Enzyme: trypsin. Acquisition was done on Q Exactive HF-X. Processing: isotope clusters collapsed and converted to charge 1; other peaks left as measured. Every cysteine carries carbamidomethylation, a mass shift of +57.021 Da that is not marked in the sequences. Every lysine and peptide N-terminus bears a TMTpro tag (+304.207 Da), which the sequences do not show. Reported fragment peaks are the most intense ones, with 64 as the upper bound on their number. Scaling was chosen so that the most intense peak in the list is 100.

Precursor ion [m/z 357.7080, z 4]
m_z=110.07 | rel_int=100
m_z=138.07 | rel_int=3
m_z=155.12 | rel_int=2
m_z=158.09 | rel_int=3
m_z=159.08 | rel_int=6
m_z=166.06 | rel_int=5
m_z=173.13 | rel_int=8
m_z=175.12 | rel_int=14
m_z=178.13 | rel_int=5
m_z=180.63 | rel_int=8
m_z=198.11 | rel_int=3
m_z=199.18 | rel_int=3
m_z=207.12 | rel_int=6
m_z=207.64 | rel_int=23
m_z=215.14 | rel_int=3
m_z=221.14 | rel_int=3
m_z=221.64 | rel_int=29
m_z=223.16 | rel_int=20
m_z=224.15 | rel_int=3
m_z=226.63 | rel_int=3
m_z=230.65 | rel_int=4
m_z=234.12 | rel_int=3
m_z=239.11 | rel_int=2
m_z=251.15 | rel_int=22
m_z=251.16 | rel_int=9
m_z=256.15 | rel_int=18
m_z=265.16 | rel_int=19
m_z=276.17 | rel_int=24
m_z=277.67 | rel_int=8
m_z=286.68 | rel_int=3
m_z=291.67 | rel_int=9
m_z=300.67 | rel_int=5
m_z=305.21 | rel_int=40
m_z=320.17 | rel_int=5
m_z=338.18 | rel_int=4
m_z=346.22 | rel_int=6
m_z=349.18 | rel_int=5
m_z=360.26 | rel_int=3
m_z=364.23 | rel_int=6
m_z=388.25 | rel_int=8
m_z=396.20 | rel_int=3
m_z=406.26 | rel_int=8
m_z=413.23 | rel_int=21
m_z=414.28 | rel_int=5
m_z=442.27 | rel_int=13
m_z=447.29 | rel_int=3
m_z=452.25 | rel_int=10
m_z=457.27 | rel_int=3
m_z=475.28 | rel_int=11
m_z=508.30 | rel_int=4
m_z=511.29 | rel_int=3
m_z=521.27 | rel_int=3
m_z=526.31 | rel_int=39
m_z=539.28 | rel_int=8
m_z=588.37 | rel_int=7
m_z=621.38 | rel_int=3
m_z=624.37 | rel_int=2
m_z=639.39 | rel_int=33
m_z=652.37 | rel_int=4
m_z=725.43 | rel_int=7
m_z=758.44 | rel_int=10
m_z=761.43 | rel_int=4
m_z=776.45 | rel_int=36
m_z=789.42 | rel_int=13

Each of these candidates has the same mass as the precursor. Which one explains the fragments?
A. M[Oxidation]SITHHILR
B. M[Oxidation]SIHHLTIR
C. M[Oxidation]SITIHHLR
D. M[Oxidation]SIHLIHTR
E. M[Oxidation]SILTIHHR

(D)
Series b and y, matched ions: 5 for A, 7 for B, 5 for C, 12 for D and 5 for E.

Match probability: 0.99
Peak labels: y1 (175.12) | y2 (276.17) | y3 (413.23) | y3^2 (207.12) | y4 (526.31) | y5 (639.39) | y6 (776.45) | b1 (452.25) | b2 (539.28) | b3 (652.37) | b4 (789.42) | b6^2 (508.30) | y1-17 (158.09) | y3-17 (396.20) | y3-18^2 (198.11) | y5-18 (621.38) | y6-18 (758.44) | b2-64 (475.28) | b2-18 (521.27) | b3-64 (588.37) | b4-64 (725.43) | a2 (511.29) | a3 (624.37) | a4 (761.43) | int IH-28 (223.16) | int HT (239.11) | int IH (251.15) | int SIH-18 (320.17) | int SIH (338.18) | int IHL (364.23) | imm H (110.07) | intact tag (305.21)